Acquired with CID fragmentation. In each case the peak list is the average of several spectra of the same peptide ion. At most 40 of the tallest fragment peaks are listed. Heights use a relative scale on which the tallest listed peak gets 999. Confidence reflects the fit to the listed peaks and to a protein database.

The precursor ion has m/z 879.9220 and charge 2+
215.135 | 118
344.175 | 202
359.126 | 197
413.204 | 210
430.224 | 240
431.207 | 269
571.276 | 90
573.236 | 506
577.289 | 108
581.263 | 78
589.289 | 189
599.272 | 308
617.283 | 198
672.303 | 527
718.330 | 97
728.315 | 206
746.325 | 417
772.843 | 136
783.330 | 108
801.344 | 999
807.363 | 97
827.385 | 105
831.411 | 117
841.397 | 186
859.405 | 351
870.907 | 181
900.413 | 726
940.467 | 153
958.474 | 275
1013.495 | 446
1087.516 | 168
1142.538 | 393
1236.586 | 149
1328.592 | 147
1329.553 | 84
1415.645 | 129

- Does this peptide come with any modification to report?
  Yes, the peptide is modified: carbamidomethylation on C11.

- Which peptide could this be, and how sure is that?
  TLESWELVEVC[+57.0215]HLGS
Conf.: near certain, 99%
Alternative assignments: n/a

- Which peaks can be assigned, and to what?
  215.135: b2
344.175: b3
413.204: y4
431.207: b4
573.236: y5
589.289: a5
599.272: b5-H2O
617.283: b5
672.303: y6
718.330: a6
728.315: b6-H2O
746.325: b6
772.843: y13 2+
783.330: y7-H2O
801.344: y7
827.385: b14 2+
831.411: a7
841.397: b7-H2O
859.405: b7
870.907: prec-H2O 2+
900.413: y8
940.467: b8-H2O
958.474: b8
1013.495: y9
1087.516: b9
1142.538: y10
1328.592: y11
1415.645: y12

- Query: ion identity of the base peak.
  At m/z 801.344 the ion is y7, which denotes the last 7 residues (EVCHLGS), charge 1+.

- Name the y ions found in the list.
  y4, y5, y6, y7, y8, y9, y10, y11, y12 and y13.